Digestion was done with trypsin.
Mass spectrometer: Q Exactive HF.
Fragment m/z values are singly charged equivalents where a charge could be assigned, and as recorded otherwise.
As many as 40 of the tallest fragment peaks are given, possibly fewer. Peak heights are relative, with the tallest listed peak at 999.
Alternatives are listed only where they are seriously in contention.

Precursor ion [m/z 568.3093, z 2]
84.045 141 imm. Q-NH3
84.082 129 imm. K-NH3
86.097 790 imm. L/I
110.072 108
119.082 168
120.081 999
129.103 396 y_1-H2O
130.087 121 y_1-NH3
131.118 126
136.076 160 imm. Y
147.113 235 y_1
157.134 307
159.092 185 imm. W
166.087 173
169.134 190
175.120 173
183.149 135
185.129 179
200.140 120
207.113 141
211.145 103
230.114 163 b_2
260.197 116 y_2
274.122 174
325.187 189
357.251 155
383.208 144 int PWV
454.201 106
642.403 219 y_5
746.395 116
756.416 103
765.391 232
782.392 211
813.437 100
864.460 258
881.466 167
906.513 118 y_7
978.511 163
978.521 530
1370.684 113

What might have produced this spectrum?
TQTYPWVIK
ID confidence: 0.98

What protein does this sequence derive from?
Uncharacterized protein (SMACR_08856, A0A8S8ZE45), residues 372 to 380.

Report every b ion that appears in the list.
b2.